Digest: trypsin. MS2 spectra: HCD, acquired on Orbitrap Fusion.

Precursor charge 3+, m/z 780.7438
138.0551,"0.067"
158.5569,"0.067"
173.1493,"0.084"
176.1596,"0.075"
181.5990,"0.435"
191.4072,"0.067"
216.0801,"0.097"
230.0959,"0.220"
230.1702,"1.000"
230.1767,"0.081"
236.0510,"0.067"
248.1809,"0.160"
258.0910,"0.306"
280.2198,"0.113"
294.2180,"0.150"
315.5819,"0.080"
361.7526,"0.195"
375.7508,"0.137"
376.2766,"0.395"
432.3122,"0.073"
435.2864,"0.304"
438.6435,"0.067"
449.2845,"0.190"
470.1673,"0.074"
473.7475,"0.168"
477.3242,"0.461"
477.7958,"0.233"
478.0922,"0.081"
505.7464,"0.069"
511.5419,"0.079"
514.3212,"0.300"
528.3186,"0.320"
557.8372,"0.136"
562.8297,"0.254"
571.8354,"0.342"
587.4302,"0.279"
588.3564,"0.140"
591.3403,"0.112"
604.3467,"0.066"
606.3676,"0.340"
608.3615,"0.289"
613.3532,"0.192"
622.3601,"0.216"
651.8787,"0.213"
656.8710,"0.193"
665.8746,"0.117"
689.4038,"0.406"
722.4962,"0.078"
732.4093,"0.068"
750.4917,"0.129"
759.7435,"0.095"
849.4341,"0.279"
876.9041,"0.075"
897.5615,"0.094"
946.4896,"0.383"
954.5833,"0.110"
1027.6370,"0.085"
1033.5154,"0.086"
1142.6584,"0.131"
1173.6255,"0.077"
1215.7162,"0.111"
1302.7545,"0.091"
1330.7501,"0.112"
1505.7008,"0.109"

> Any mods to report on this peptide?
Yes, it is modified: a TMT 6/10/11-plex tag on the N-terminus, a TMT 6/10/11-plex tag on K1, carbamidomethylation on C10, oxidation on M11 and a TMT 6/10/11-plex tag on K14.

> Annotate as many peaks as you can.
230.0959 internal-PC(+57.02)-28; 230.1702 intact tag; 258.0910 internal-PC(+57.02); 294.2180 b1(2+); 375.7508 b2(2+); 376.2766 y1; 449.2845 b3(2+); 473.7475 y6-64(2+); 477.3242 y2; 477.7958 b4(2+); 505.7464 y6(2+); 528.3186 b5(2+); 562.8297 b6-18(2+); 571.8354 b6(2+); 587.4302 b1; 588.3564 y3-18; 606.3676 y3; 613.3532 b7-18(2+); 622.3601 b7(2+); 656.8710 b8-18(2+); 665.8746 b8(2+); 689.4038 y4-64; 722.4962 a2; 750.4917 b2; 849.4341 y5-64; 897.5615 b3; 946.4896 y6-64; 954.5833 b4; 1033.5154 y7-64; 1142.6584 b6; 1302.7545 a8; 1330.7501 b8

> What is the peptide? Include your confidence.
1) (+229.16)-K(+229.16)YFGTSTSPC(+57.02)M(+15.99)ETK(+229.16) [99%]

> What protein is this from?
Zinc transporter ZIP12 (Slc39a12, A0ABK0LAK9), residues 172 to 185.

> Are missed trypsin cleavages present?
1, namely after K1.

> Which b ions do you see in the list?
b1, b2, b3, b4, b5, b6, b7 and b8.

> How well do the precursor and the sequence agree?
The error is -0.6 ppm, given a calculated m/z of 780.7443.